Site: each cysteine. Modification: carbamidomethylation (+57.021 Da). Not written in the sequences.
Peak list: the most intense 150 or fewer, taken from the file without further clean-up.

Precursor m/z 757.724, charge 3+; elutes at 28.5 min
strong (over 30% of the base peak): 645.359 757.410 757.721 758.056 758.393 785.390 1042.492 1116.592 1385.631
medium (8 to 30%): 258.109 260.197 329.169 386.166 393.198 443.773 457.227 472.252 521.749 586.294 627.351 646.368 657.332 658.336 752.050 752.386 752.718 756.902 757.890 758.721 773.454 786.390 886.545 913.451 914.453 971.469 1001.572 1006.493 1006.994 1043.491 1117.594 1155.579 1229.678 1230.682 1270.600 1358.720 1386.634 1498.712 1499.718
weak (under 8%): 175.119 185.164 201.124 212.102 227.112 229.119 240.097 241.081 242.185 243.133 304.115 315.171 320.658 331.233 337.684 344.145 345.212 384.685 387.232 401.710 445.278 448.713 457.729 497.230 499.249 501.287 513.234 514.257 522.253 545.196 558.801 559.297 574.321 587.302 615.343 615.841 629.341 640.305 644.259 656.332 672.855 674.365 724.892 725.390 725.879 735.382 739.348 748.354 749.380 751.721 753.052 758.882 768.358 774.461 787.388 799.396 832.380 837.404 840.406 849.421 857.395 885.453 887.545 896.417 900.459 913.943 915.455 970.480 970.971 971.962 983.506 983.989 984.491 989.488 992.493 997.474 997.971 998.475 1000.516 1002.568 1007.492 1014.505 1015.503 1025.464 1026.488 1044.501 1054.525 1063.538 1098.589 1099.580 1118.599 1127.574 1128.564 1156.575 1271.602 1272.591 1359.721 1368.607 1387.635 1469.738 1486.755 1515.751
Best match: SRLDNAQQEIDDLKAENALK, 99%
Modified residues: none
Chemical formula: C94H159N29O36
Calculated monoisotopic mass: 2270.1503 Da
Bonds covered: 16 of 19
Source protein: Uncharacterized protein (pdam_00001018, A0A3M6T619)
Neutral mass: 2270.150 Da
Matched peaks: 201.124 = internal LD-CO, 227.112 = b(2)-NH3, 229.119 = internal LD, 240.097 = internal QE-H2O, 242.185 = y(2)-H2O, 243.133 = internal EI, 258.109 = internal QE, 260.197 = y(2), 320.658 = b(6)-NH3²⁺, 329.169 = b(6)²⁺, 331.233 = y(3), 344.145 = internal IDD, 384.685 = b(7)-NH3²⁺, 386.166 = internal QQE, 387.232 = y(7)²⁺, 393.198 = b(7)²⁺, 443.773 = y(8)²⁺, 445.278 = y(4), 448.713 = b(8)-NH3²⁺, 457.227 = b(8)²⁺, 457.729 = b(8)²⁺ 13C, 472.252 = b(4), 499.249 = internal QQEI, 501.287 = y(9)²⁺, 513.234 = b(9)-NH3²⁺, 521.749 = b(9)²⁺, 522.253 = b(9)²⁺ 13C, 558.801 = y(10)²⁺, 574.321 = y(5), 586.294 = b(5), 587.302 = b(5) 13C, 615.343 = y(11)²⁺, 615.841 = y(11)²⁺ 13C, 627.351 = y(6)-H2O, 629.341 = a(6), 640.305 = b(6)-NH3, 645.359 = y(6), 646.368 = y(6) 13C, 657.332 = b(6), 658.336 = b(6) 13C, 735.382 = y(13)-NH3²⁺, 751.721 = precursor-H2O³⁺, 752.050 = precursor-NH3³⁺, 752.386 = precursor-NH3³⁺ 13C, 752.718 = precursor-NH3³⁺ 13C2, 753.052 = precursor-NH3³⁺ 13C3, 757.721 = precursor³⁺, 758.056 = precursor³⁺ 13C, 758.393 = precursor³⁺ 13C2, 758.721 = precursor³⁺ 13C3, 768.358 = b(7)-NH3, 773.454 = y(7), 774.461 = y(7) 13C, 785.390 = b(7), 786.390 = b(7) 13C, 787.388 = b(7) 13C2, 849.421 = b(15)²⁺, 885.453 = a(8), 886.545 = y(8), 887.545 = y(8) 13C, 896.417 = b(8)-NH3, 900.459 = y(16)²⁺, 913.451 = b(8), 914.453 = b(8) 13C, 915.455 = b(8) 13C2, 997.474 = b(18)-H2O²⁺, 997.971 = b(18)-H2O²⁺ 13C, 998.475 = b(18)-H2O²⁺ 13C2, 1001.572 = y(9), 1002.568 = y(9) 13C, 1006.493 = b(18)²⁺, 1006.994 = b(18)²⁺ 13C, 1007.492 = b(18)²⁺ 13C2, 1014.505 = y(18)²⁺, 1025.464 = b(9)-NH3, 1042.492 = b(9), 1043.491 = b(9) 13C, 1044.501 = b(9) 13C2, 1054.525 = b(19)-NH3²⁺, 1098.589 = y(10)-H2O, 1099.580 = y(10)-NH3, 1116.592 = y(10), 1117.594 = y(10) 13C, 1118.599 = y(10) 13C2, 1155.579 = b(10), 1156.575 = b(10) 13C, 1229.678 = y(11), 1230.682 = y(11) 13C, 1270.600 = b(11), 1271.602 = b(11) 13C, 1358.720 = y(12), 1359.721 = y(12) 13C, 1368.607 = b(12)-NH3, 1385.631 = b(12), 1386.634 = b(12) 13C, 1387.635 = b(12) 13C2, 1469.738 = y(13)-NH3, 1486.755 = y(13), 1498.712 = b(13), 1499.718 = b(13) 13C

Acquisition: The sample was taken from Pocillopora acuta. The sample: material: whole larvae (pool of 10); time: stage 4 settler. The protease used was trypsin. Instrument: Q Exactive HF, HCD.